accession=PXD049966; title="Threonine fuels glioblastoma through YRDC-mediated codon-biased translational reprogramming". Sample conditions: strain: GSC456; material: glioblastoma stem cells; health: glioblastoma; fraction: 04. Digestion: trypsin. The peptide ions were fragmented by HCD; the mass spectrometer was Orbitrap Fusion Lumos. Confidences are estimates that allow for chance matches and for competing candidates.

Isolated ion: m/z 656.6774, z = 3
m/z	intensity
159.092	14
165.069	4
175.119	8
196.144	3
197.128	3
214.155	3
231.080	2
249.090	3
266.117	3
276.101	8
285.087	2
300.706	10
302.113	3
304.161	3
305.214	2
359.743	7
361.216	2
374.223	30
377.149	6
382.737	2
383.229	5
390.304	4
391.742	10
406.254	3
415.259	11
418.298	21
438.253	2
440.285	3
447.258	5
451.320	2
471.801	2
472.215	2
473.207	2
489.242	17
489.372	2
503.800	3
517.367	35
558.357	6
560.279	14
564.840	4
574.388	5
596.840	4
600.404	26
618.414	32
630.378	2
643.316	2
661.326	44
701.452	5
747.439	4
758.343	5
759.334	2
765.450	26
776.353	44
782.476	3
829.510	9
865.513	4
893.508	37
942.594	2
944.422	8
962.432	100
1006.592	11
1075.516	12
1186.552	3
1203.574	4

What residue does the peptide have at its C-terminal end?
Residue: arginine (R).

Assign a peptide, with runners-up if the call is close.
{"(+304.21)-LVTM(+15.99)QIWDTAGQER": "secure, 99%"}

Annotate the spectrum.
imm W at 159.092, y1 at 175.119, internal TM(+15.99)-18 at 231.080, internal TM(+15.99) at 249.090, internal M(+15.99)Q at 276.101, internal WD at 302.113, y2 at 304.161, cleaved tag at 305.214, internal TM(+15.99)Q at 377.149, a1 at 390.304, b1 at 418.298, y4-17 at 472.215, y8-17^2 at 473.207, y4 at 489.242, a2 at 489.372, b2 at 517.367, y5 at 560.279, b3-18 at 600.404, b3 at 618.414, y6-18 at 643.316, y6 at 661.326, b4-64 at 701.452, b4-18 at 747.439, y7-18 at 758.343, y7-17 at 759.334, b4 at 765.450, y7 at 776.353, b5-64 at 829.510, a5 at 865.513, b5 at 893.508, b6-64 at 942.594, y8-18 at 944.422, y8 at 962.432, b6 at 1006.592, y9 at 1075.516, y10-17 at 1186.552, y10 at 1203.574

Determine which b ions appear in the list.
b1, b2, b3, b4, b5 and b6.